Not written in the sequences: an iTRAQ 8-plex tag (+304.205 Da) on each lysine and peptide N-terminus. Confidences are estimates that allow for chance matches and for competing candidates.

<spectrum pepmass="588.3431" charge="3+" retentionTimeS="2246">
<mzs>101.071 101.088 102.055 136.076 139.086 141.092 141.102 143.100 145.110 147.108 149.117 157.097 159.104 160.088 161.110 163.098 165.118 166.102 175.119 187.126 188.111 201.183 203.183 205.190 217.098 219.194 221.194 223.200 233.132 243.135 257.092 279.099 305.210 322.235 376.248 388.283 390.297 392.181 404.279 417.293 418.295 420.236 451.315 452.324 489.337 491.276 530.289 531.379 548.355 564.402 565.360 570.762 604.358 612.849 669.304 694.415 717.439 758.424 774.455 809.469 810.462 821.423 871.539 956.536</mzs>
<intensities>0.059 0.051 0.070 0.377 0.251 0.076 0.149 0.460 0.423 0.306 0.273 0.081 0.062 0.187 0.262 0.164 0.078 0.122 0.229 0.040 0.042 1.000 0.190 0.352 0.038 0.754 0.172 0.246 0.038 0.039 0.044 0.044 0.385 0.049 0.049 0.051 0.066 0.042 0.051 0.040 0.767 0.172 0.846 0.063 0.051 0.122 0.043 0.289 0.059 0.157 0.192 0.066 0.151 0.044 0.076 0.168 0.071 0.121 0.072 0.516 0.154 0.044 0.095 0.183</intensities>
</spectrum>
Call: IIYDFIENK
Probability: 99%
Modified residues: only the fixed ones
Theoretical neutral mass: 1762.0126 Da
Precursor mass error: -2.9 ppm
Bonds covered: 6 of 8
Protein match: WASP like actin nucleation promoting factor b (A0A3Q1G8K9)
Observed mass: 1762.007 Da
Stretches of unproven order: Y3-D4, I6-E7
Peak annotations:
Imm-E	102.055
Imm-Y	136.076
cleaved tag	305.210
a1	390.297
internal IYD	392.181
b1	418.295
y1	451.315
b2	531.379
y2	565.360
b4	809.469
b5	956.536

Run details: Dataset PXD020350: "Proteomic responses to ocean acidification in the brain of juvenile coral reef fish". Taxonomy: Acanthochromis polyacanthus. Sample conditions: material: whole brain; time: juvenile, 5 weeks old; extract: protein, tryptic peptides, SCX fractionated; mixed channels: control and elevated CO2 (short-term, long-term, inter-generational) for sensitive and tolerant parental phenotypes. enzyme=trypsin. Instrument | Q Exactive HF.